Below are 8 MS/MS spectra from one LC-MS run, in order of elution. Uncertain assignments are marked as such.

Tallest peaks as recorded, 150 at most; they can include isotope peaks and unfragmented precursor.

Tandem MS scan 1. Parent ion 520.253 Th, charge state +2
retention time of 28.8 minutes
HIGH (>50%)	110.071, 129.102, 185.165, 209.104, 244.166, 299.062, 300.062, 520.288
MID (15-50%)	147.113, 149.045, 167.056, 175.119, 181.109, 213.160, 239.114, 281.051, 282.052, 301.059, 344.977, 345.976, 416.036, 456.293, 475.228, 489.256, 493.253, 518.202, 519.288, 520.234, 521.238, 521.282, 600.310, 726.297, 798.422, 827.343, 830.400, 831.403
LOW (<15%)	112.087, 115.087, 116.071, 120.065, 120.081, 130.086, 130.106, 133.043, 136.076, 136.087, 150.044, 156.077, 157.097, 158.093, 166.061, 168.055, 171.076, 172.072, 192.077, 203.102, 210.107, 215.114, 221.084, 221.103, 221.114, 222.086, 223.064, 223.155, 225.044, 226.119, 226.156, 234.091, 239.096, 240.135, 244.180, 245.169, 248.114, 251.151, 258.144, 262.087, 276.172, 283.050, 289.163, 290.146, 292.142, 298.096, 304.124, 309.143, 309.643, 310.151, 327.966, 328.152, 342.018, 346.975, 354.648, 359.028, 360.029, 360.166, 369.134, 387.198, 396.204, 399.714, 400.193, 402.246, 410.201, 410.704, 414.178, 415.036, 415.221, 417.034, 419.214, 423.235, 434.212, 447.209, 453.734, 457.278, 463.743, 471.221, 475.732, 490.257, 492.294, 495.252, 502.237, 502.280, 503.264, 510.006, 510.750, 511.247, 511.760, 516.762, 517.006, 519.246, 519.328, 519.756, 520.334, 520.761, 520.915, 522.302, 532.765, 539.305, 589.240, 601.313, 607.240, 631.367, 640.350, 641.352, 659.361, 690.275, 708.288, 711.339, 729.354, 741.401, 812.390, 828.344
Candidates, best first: {"VLTHAHC[Carbamidomethyl]TT": 0.90}
Chemical formula: C43H70N14O14S
Explained intensity: 15%
Cleavage: one end was not made by the enzyme
Peak identities: y1 at 120.065, y2 at 221.114, y4 at 518.202, y5 at 589.240, y6 at 726.297, y7 at 827.343, y7²⁺ at 414.178, b2 at 213.160, b5 at 522.302, b6 at 659.361, b7²⁺ at 410.201, y2-H2O at 203.102, y6-H2O at 708.288, y6-H2O²⁺ at 354.648, a2 at 185.165, a6 at 631.367, Imm-H at 110.071, Imm-C(cam) at 133.043, b7²⁺ M+1 at 410.704, y7 M+1 at 828.344

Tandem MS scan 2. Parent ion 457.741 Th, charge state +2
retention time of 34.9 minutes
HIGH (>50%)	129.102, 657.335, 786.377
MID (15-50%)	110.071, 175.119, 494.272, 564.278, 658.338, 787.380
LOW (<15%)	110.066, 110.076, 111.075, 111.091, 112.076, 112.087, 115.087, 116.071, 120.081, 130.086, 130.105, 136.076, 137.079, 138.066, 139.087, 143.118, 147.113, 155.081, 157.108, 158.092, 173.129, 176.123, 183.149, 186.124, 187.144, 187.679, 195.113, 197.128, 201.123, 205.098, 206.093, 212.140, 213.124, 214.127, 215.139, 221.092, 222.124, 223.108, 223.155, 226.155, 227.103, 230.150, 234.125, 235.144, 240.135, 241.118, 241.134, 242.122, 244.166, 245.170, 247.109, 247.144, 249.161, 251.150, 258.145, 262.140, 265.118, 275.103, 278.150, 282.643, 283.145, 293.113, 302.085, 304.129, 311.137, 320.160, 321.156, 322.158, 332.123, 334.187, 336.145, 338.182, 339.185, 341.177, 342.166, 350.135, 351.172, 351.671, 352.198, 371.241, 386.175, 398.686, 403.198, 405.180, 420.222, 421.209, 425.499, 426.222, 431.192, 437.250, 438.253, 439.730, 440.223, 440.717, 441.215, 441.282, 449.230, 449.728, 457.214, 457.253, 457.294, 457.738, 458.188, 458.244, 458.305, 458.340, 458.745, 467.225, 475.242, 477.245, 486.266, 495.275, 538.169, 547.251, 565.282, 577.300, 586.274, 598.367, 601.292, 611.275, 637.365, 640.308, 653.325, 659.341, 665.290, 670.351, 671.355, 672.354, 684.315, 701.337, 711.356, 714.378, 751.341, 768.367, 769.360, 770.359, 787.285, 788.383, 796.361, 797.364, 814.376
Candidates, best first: {"KEYGVYR": 0.99}
Chemical formula: C42H63N11O12
Explained intensity: 59%
Cleavage: one end was not made by the enzyme
Peak identities: y1 at 175.119, y2 at 338.182, y3 at 437.250, y4 at 494.272, y5 at 657.335, y6 at 786.377, b2 at 258.145, b3 at 421.209, b5 at 577.300, y1-H2O at 157.108, y1-NH3 at 158.092, y2-NH3 at 321.156, y3-NH3 at 420.222, y4-NH3 at 477.245, y5-NH3 at 640.308, y6-H2O at 768.367, b2-H2O at 240.135, b2-NH3 at 241.118, b3-H2O at 403.198, a2 at 230.150, prec-NH3²⁺ at 449.230, prec²⁺ at 457.738, YG internal at 221.092, EY-CO internal at 265.118, EY-H2O internal at 275.103, EY internal at 293.113, YGV internal at 320.160, EYG-H2O internal at 332.123, EYG internal at 350.135, Imm-R-NH3 at 112.087, Imm-Y at 136.076, Imm-Y M+1 at 137.079, y1 M+1 at 176.123, b2-NH3 M+1 at 242.122, y2-NH3 M+1 at 322.158, y2 M+1 at 339.185, y3 M+1 at 438.253, prec-NH3²⁺ M+1 at 449.728, prec²⁺ M+1 at 458.244, prec²⁺ M+2 at 458.745, y4 M+1 at 495.275, y5 M+1 at 658.338, y5 M+2 at 659.341, y6 M+1 at 787.380, y6 M+2 at 788.383

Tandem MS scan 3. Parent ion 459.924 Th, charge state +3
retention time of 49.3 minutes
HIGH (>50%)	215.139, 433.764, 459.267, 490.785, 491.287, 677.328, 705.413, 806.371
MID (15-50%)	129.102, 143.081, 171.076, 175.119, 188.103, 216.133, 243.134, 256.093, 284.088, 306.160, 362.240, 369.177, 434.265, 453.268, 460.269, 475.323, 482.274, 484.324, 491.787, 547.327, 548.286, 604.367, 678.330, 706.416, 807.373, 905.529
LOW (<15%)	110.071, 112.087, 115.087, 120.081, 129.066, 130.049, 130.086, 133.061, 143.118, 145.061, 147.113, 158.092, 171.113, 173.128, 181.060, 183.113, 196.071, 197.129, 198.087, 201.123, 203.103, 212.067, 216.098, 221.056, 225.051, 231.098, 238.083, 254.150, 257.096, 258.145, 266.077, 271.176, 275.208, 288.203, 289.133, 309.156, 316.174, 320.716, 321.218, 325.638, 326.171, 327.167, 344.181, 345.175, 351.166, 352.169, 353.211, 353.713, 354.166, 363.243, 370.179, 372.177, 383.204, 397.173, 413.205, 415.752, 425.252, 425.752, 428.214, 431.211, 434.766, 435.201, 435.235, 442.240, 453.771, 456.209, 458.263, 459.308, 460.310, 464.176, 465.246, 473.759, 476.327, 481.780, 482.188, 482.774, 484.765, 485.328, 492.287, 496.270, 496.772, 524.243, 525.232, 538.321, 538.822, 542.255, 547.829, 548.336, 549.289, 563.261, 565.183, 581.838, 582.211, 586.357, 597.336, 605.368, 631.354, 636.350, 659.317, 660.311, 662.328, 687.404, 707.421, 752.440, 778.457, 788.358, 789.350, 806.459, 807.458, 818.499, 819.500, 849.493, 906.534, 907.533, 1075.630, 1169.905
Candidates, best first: {"NTSGLSITEISKK": 0.99}
Chemical formula: C58H104N16O22
Explained intensity: 22%
Cleavage: one end was not made by the enzyme
Peak identities: y1 at 147.113, y2 at 275.208, y3 at 362.240, y4 at 475.323, y5 at 604.367, y6 at 705.413, y6²⁺ at 353.211, y7 at 818.499, y8 at 905.529, y8²⁺ at 453.268, y10 at 1075.630, y10²⁺ at 538.321, y11²⁺ at 581.838, b2 at 216.098, y1-H2O at 129.102, y1-NH3 at 130.086, y5-H2O at 586.357, y6-H2O at 687.404, b2-H2O at 198.087, b5-NH3 at 456.209, b6-H2O at 542.255, a2 at 188.103, SGL internal at 258.145, ITE-H2O internal at 326.171, ITE internal at 344.181, SGLS internal at 345.175, SITE internal at 431.211, EISK internal at 458.263, y6²⁺ M+1 at 353.713, y3 M+1 at 363.243, y8²⁺ M+1 at 453.771, y4 M+1 at 476.327, y10²⁺ M+1 at 538.822, y5 M+1 at 605.368, y6 M+1 at 706.416, y6 M+2 at 707.421, y7 M+1 at 819.500, y8 M+1 at 906.534, y8 M+2 at 907.533

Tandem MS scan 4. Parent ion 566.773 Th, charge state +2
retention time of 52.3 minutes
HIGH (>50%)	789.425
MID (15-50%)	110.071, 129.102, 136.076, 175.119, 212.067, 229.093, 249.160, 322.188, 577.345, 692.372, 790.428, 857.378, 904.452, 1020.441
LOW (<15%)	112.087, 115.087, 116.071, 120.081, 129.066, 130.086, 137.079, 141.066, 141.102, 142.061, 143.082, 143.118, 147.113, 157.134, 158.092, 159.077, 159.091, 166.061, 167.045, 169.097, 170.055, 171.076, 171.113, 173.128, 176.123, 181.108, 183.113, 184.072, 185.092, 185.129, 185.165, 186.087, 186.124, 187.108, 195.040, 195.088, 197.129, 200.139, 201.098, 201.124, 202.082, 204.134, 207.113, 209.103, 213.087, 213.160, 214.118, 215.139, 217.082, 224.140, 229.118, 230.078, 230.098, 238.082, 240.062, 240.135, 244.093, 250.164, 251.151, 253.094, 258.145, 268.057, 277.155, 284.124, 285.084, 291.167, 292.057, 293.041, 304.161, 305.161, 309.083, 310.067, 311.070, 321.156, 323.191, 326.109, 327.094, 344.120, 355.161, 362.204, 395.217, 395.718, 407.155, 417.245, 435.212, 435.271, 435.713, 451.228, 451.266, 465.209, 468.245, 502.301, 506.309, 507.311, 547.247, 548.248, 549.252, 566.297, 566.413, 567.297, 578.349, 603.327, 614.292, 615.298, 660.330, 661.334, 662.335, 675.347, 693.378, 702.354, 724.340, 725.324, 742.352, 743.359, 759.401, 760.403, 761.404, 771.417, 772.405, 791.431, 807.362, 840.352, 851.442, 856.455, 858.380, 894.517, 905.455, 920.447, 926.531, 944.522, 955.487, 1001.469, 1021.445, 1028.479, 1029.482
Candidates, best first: {"NNDPDAAIFR": 0.99}
Chemical formula: C48H73N15O17
Explained intensity: 49%
Cleavage: one end was not made by the enzyme
Peak identities: y1 at 175.119, y2 at 322.188, y3 at 435.271, y4 at 506.309, y5 at 577.345, y6 at 692.372, y7 at 789.425, y7²⁺ at 395.217, y8 at 904.452, b2 at 229.093, b3 at 344.120, y1-NH3 at 158.092, y2-NH3 at 305.161, y6-NH3 at 675.347, y7-H2O at 771.417, y7-NH3 at 772.405, y9-NH3 at 1001.469, b2-NH3 at 212.067, b3-H2O at 326.109, b3-NH3 at 327.094, a2 at 201.098, AA-CO internal at 115.087, AA internal at 143.082, AI-CO internal at 157.134, DP-CO internal at 185.092, AI internal at 185.129, ND-CO internal at 202.082, DP internal at 213.087, ND internal at 230.078, PDA internal at 284.124, PDAA internal at 355.161, PDAAI internal at 468.245, Imm-R-NH3 at 112.087, Imm-F at 120.081, y1 M+1 at 176.123, b2 M+1 at 230.098, y2 M+1 at 323.191, y7²⁺ M+1 at 395.718, y4 M+1 at 507.311, y5 M+1 at 578.349, y6 M+1 at 693.378, y7 M+1 at 790.428, y7 M+2 at 791.431, y8 M+1 at 905.455

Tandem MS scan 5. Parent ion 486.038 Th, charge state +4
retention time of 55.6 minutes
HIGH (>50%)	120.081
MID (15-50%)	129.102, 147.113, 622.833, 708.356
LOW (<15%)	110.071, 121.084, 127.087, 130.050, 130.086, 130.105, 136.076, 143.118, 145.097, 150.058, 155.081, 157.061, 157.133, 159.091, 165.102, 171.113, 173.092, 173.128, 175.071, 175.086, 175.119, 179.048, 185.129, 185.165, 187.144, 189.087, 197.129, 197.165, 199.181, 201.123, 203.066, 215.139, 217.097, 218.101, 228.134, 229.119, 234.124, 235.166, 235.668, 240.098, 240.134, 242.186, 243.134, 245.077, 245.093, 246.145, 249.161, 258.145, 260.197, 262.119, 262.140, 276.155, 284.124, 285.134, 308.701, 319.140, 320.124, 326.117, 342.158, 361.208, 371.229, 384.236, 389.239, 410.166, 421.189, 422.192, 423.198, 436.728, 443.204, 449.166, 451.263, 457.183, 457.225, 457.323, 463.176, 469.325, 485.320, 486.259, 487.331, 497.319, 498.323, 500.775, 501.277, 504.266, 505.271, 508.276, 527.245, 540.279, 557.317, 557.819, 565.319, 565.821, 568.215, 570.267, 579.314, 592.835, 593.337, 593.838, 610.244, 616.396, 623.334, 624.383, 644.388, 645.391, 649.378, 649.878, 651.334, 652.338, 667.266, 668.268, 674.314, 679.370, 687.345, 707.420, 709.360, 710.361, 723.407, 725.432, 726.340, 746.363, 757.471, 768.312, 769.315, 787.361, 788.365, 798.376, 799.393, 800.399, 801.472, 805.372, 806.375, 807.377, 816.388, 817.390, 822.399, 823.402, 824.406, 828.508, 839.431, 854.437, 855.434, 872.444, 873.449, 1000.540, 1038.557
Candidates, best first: {"VR[Methyl]NIFLALKPRDEVEK": 0.85}
Chemical formula: C88H149N25O24
Explained intensity: 43%
Peak identities: y1 at 147.113, y2 at 276.155, y4 at 504.266, y7 at 872.444, y7²⁺ at 436.728, y8 at 1000.540, y8²⁺ at 500.775, y9²⁺ at 557.317, y10²⁺ at 592.835, y11²⁺ at 649.378, b3 at 384.236, b4 at 497.319, b4²⁺ at 249.161, b5 at 644.388, b6 at 757.471, b7 at 828.508, y1-H2O at 129.102, y1-NH3 at 130.086, y2-H2O at 258.145, y4-H2O at 486.259, y7-H2O at 854.437, b2-NH3²⁺ at 127.087, a4 at 469.325, a5 at 616.396, PRDEVE internal at 726.340, Imm-F at 120.081, Imm-F M+1 at 121.084, y1-H2O M+1 at 130.105, b4 M+1 at 498.323, y8²⁺ M+1 at 501.277, y4 M+1 at 505.271, y9²⁺ M+1 at 557.819, y10²⁺ M+1 at 593.337, y10²⁺ M+2 at 593.838, b5 M+1 at 645.391, y11²⁺ M+1 at 649.878, y7-H2O M+1 at 855.434, y7 M+1 at 873.449

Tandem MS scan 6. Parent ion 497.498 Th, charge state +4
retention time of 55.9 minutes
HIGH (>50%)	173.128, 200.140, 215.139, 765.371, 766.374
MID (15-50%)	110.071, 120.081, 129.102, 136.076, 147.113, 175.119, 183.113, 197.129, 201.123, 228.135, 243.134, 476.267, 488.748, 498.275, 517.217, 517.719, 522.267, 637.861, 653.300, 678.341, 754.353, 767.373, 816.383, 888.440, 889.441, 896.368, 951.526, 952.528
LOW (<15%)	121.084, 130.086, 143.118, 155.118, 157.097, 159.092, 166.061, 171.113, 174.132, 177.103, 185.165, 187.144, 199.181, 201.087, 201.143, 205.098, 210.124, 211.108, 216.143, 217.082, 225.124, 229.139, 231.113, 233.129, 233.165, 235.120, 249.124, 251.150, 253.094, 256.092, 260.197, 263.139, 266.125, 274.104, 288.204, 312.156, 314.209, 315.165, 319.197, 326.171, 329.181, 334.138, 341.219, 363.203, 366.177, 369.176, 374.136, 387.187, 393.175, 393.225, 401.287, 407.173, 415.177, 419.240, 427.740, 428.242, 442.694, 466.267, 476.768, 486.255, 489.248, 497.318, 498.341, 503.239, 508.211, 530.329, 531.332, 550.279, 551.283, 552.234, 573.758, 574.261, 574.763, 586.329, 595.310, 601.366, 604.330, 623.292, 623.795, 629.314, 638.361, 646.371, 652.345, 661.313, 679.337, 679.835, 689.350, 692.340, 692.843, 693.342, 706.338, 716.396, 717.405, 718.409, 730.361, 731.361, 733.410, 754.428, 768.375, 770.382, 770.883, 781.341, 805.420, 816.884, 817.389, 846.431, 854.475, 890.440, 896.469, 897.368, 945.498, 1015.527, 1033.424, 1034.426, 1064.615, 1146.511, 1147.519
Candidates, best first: {"IEIGDTLVIHDTGAHGHAM": 0.99}
Chemical formula: C85H135N25O28S
Explained intensity: 22%
Cleavage: one end was not made by the enzyme
Peak identities: y4 at 415.177, y5 at 552.234, y8 at 781.341, y9 at 896.368, y10 at 1033.424, y10²⁺ at 517.217, y11 at 1146.511, y11²⁺ at 573.758, y12²⁺ at 623.292, y14²⁺ at 730.361, y16²⁺ at 816.383, b2 at 243.134, b6 at 629.314, y10-H2O²⁺ at 508.211, b2-H2O at 225.124, a2 at 215.139, GDT-H2O internal at 256.092, GAH internal at 266.125, GDT internal at 274.104, TLV internal at 314.209, IHD internal at 366.177, IGDT internal at 387.187, Imm-H at 110.071, a2 M+1 at 216.143, y10²⁺ M+1 at 517.719, y11²⁺ M+1 at 574.261, y11²⁺ M+2 at 574.763, y12²⁺ M+1 at 623.795, y16²⁺ M+1 at 816.884, y16²⁺ M+2 at 817.389, y9 M+1 at 897.368, y10 M+1 at 1034.426, y11 M+1 at 1147.519

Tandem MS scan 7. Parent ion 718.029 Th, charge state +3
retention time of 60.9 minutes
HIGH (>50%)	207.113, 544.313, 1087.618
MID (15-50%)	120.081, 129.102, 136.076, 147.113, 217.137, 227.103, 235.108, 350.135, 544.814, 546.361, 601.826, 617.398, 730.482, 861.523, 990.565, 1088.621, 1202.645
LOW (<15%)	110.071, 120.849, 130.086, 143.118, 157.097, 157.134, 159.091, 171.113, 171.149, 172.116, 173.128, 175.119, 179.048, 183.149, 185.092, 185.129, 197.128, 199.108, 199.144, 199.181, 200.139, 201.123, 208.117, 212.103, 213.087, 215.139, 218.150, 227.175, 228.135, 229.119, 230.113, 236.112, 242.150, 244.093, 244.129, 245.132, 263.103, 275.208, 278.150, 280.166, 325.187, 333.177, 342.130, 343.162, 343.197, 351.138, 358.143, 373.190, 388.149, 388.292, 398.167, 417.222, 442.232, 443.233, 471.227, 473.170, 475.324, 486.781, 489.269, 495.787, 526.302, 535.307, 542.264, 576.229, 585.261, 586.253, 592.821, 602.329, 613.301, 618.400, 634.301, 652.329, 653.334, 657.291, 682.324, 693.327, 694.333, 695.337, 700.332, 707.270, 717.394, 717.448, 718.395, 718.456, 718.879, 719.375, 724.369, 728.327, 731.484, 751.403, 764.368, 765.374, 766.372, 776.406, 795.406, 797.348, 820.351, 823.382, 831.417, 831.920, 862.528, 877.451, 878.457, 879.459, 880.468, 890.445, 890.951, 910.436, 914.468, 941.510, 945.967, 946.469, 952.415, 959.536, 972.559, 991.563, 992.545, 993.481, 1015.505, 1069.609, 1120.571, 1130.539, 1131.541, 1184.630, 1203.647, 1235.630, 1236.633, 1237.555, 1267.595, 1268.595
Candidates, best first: {"MLQTQGLLHDTYVYGVDAK": 0.90}
Chemical formula: C96H150N24O30S
Explained intensity: 15%
Cleavage: one end was not made by the enzyme
Peak identities: y1 at 147.113, y2 at 218.150, y3 at 333.177, y5 at 489.269, y6 at 652.329, y7 at 751.403, y8 at 914.468, y9 at 1015.505, y10 at 1130.539, y11 at 1267.595, y11²⁺ at 634.301, y16²⁺ at 890.445, b2 at 245.132, b3 at 373.190, y1-H2O at 129.102, y1-NH3 at 130.086, y2-H2O at 200.139, y2-NH3 at 201.123, y12-NH3²⁺ at 682.324, y15-NH3²⁺ at 831.417, y17-NH3²⁺ at 945.967, a2 at 217.137, Imm-H at 110.071, Imm-Y at 136.076, y6 M+1 at 653.334, y15-NH3²⁺ M+1 at 831.920, y16²⁺ M+1 at 890.951, y17-NH3²⁺ M+1 at 946.469, y10 M+1 at 1131.541, y11 M+1 at 1268.595

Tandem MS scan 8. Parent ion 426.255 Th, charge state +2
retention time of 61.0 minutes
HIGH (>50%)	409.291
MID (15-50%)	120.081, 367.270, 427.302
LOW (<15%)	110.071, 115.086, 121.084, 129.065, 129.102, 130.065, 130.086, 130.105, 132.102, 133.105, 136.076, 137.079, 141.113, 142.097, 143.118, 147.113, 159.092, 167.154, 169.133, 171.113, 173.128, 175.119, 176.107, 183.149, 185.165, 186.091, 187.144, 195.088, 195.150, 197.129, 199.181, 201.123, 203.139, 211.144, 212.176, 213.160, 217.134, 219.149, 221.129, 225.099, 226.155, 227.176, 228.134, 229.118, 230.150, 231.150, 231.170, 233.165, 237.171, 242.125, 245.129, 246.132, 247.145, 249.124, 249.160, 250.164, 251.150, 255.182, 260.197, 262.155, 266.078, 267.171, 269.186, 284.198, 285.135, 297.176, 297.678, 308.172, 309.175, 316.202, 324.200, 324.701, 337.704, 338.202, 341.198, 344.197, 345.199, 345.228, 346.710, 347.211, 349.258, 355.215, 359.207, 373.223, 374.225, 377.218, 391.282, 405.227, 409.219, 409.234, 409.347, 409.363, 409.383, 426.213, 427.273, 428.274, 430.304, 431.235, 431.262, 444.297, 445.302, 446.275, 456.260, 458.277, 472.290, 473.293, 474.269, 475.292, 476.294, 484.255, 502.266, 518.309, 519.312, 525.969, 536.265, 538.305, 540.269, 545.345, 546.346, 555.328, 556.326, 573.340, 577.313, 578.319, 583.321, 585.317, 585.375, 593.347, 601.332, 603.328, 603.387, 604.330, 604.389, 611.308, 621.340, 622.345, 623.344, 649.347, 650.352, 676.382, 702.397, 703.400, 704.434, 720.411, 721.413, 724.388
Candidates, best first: {"FTKPFVI": 0.55}
Peak identities: y1 at 132.102, y2 at 231.170, y4 at 475.292, y5 at 603.387, y6 at 704.434, b2 at 249.124, b3 at 377.218, b4 at 474.269, b5 at 621.340, b6 at 720.411, y2-H2O at 213.160, b3-H2O at 359.207, b4-H2O at 456.260, b5-H2O at 603.328, b6-H2O at 702.397, a2 at 221.129, a4 at 446.275, a5 at 593.347, Imm-F at 120.081, Imm-F M+1 at 121.084, y1 M+1 at 133.105, y4 M+1 at 476.294, b5-H2O M+1 at 604.330, y5 M+1 at 604.389, b5 M+1 at 622.345, b5 M+2 at 623.344, b6-H2O M+1 at 703.400, b6 M+1 at 721.413

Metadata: Digestion of the proteins employed trypsin. Instrument and fragmentation method: Orbitrap Exploris 480, HCD.